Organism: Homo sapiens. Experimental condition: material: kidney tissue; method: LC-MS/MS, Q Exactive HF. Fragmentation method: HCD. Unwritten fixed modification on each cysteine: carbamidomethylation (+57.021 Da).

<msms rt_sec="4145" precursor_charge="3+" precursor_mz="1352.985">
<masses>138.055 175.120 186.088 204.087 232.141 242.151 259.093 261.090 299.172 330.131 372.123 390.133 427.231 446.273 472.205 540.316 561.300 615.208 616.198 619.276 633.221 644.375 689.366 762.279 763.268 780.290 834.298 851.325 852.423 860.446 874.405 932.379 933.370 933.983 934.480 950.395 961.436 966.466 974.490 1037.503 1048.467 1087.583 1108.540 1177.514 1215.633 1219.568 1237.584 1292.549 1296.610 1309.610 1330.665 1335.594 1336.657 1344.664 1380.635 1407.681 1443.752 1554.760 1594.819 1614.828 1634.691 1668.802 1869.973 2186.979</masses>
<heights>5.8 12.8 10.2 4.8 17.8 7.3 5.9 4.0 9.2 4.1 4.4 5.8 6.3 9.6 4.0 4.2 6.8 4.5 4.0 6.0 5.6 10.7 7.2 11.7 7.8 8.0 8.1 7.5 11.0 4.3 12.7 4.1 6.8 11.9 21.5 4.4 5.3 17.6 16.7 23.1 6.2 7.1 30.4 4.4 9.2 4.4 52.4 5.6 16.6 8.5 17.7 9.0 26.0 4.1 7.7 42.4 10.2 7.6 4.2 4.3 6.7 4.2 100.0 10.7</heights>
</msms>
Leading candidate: [Acetyl]-VDALKGTNESLERQMREMEENFAVEAANYQDTIGR
Reliability: 90%
Close rivals: none
Modified residues: acetylation on the N-terminus | Molecular formula: C169H270N50O62S2 | Monoisotopic mass: 4055.8953 Da | Bond coverage: 15 of 34 | Protein match: Vimentin (VIM, P08670) | Location: 330-364 | Taxon: Homo sapiens | Measured neutral mass: 4055.933 Da | Residues the ladder does not order: V1-R16, E17-E20, T32-I33
Identified fragments: 175.12 [y1] | 232.14 [y2] | 446.27 [y4] | 561.30 [y5] | 689.37 [y6] | 852.42 [y7] | 966.47 [y8] | 1037.50 [y9] | 1108.54 [y10] | 1237.58 [y11] | 1336.66 [y12] | 1407.68 [y13] | 1554.76 [y14] | 1668.80 [y15] | 2186.98 [y19] | 1219.57 [y11-18] | 372.12 [int. EME-18] | 390.13 [int. EME]